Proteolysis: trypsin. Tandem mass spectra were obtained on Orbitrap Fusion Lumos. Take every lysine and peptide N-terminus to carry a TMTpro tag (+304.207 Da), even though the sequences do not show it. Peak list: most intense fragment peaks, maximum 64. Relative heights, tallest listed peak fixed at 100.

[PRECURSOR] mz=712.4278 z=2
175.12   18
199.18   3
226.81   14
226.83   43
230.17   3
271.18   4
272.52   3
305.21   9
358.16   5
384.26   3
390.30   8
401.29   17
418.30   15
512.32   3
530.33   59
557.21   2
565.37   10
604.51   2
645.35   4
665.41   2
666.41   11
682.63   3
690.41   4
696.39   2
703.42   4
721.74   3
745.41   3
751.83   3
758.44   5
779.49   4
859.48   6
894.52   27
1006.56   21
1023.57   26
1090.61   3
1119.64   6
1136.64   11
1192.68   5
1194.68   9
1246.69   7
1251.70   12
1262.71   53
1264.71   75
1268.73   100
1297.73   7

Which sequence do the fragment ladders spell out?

The precursor m/z of 712.4278 at charge 2+ translates to a neutral mass of 1422.841 Da.

y-ion ladder, read starting at the C-terminus, from H2O plus a proton (19.018):
y1 175.12: +156.10 = R
y3 401.29: +226.17 = tentatively L/I + L/I
y4 530.33: +129.04 = E
y5 645.35: +115.02 = D
y6 758.44: +113.09 = L/I
y7 859.48: +101.04 = T
y8 1006.56: +147.08 = F
Spacing between the final y ion and MH+: 417.29 = L/I with the terminal +304.21

b series, read from the N-terminus, starting from a proton (1.007):
b1 418.30: +417.29 = L/I with the terminal +304.21
b2 565.37: +147.07 = F
b3 666.41: +101.04 = T
b4 779.49: +113.08 = L/I
b5 894.52: +115.03 = D
b6 1023.57: +129.05 = E
b7 1136.64: +113.07 = L/I
Gap from the last b ion to MH+ - H2O: 269.20 = a gap (could be L/I + R, in either order)

From b 1136.64, y 175.12 and the neutral mass: 113.10 = L/I

Spectrum assigned to LFTLDELIR (calc. 1422.841 Da). These steps cannot tell L from I.

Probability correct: 0.99
Fragment ions: 175.12 is y1, 271.18 is y2-NH3, 305.21 is tag ion, 358.16 is internal-LDE, 384.26 is y3-NH3, 390.30 is a1, 401.29 is y3, 418.30 is b1, 512.32 is y4-H2O, 530.33 is y4, 565.37 is b2, 645.35 is y5, 666.41 is b3, 703.42 is precursor-H2O++, 758.44 is y6, 779.49 is b4, 859.48 is y7, 894.52 is b5, 1006.56 is y8, 1023.57 is b6, 1136.64 is b7